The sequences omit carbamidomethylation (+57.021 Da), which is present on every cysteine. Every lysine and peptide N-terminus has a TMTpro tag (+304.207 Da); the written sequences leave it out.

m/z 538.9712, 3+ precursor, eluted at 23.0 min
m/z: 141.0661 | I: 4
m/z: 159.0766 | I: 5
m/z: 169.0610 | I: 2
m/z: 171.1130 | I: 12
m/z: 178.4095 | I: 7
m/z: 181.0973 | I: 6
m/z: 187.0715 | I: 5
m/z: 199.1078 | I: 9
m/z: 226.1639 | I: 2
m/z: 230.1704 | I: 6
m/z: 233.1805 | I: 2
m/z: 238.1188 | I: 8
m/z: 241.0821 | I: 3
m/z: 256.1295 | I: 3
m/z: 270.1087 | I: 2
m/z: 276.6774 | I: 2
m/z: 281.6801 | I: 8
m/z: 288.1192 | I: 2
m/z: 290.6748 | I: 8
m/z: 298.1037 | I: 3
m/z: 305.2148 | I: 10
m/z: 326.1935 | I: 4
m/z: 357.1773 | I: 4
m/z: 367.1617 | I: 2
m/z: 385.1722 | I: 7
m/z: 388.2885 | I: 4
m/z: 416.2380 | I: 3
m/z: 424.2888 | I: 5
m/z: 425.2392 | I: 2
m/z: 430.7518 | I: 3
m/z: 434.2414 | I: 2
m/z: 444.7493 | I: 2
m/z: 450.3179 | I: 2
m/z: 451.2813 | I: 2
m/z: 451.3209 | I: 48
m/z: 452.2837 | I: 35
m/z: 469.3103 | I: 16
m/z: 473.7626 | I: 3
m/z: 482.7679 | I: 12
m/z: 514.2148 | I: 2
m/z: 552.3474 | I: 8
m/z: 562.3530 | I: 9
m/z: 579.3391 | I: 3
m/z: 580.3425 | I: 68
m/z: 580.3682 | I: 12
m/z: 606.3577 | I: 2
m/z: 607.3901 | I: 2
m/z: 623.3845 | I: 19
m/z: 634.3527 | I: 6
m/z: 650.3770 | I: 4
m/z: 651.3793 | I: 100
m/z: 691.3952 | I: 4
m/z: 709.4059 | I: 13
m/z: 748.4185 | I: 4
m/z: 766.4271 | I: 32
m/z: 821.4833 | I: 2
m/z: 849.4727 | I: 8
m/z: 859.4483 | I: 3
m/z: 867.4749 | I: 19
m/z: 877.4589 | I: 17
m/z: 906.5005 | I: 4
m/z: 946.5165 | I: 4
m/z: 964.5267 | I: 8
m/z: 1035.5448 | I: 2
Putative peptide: FQAPTGEEK
Estimated probability: 99%
Modified residues: only the fixed ones
Bond coverage: 8 of 8
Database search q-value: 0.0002
Protein's organism: Homo sapiens
Matched peaks:
* 451.3209 = y1
* 226.1639 = y1(2+)
* 580.3682 = y2
* 709.4059 = y3
* 766.4271 = y4
* 867.4749 = y5
* 434.2414 = y5(2+)
* 964.5267 = y6
* 482.7679 = y6(2+)
* 452.2837 = b1
* 580.3425 = b2
* 651.3793 = b3
* 849.4727 = b5
* 906.5005 = b6
* 1035.5448 = b7
* 562.3530 = y2-H2O
* 281.6801 = y2-H2O(2+)
* 691.3952 = y3-H2O
* 748.4185 = y4-H2O
* 425.2392 = y5-H2O(2+)
* 946.5165 = y6-H2O
* 473.7626 = y6-H2O(2+)
* 634.3527 = b3-NH3
* 424.2888 = a1
* 552.3474 = a2
* 623.3845 = a3
* 821.4833 = a5
* 141.0661 = internal TG-H2O
* 159.0766 = internal TG
* 169.0610 = internal GE-H2O
* 171.1130 = internal PT-CO
* 181.0973 = internal PT-H2O
* 187.0715 = internal GE
* 199.1078 = internal PT
* 238.1188 = internal PTG-H2O
* 256.1295 = internal PTG
* 270.1087 = internal TGE-H2O
* 288.1192 = internal TGE
* 385.1722 = internal PTGE
* 514.2148 = internal PTGEE
* 305.2148 = cleaved tag

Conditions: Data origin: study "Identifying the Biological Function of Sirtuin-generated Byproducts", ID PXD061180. Organism: Homo sapiens. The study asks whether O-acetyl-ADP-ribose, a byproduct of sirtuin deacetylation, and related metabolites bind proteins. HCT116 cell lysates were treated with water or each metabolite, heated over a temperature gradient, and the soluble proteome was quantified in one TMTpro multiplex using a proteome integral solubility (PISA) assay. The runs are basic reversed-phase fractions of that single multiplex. Sample conditions: strain: HCT116; material: cell lysate; extract: soluble fraction after 48-58 °C heat gradient; multiplexed treatments: water control, O-acetyl-ADP-ribose, ADP-ribose, nicotinamide, NAD, AMP (1 mM each). Digestion was done with trypsin. Instrument used: Orbitrap Fusion Lumos. Fragmentation used: HCD.